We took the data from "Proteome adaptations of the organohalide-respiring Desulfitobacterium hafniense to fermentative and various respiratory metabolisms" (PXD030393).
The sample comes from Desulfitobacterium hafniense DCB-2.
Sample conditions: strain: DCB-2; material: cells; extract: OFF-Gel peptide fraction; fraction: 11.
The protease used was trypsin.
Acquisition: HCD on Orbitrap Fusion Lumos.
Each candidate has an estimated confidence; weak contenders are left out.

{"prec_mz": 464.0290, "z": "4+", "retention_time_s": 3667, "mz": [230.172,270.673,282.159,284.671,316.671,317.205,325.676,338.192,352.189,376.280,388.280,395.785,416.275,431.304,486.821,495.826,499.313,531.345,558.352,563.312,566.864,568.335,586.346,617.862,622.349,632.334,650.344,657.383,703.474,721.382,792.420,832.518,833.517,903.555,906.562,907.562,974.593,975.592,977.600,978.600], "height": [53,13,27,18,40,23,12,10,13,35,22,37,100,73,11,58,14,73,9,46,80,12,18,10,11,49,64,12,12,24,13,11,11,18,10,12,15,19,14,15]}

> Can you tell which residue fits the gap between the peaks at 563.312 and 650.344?
Observed difference: 87.032. Matching residue: serine (S). Residue mass: 87.032.

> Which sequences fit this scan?
1. [+229.1629]-SVM[+15.9949]SAAAEAGK[+229.1629]K[+229.1629] (99%)

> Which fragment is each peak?
230.172 (tag ion); 317.205 (b1); 376.280 (y1); 388.280 (a2); 395.785 (y3²⁺); 416.275 (b2); 431.304 (y4²⁺); 486.821 (y5-H2O²⁺); 495.826 (y5²⁺); 499.313 (b3-CH4SO); 531.345 (y6²⁺); 558.352 (y7-NH3²⁺); 563.312 (b3); 566.864 (y7²⁺); 586.346 (b4-CH4SO); 622.349 (a4); 632.334 (b4-H2O); 650.344 (b4); 657.383 (b5-CH4SO); 721.382 (b5); 792.420 (b6)

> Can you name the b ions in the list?
b1, b2, b3, b4, b5 and b6.

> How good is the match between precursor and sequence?
By calculation the m/z is 464.0247, which means an error of +9.3 ppm.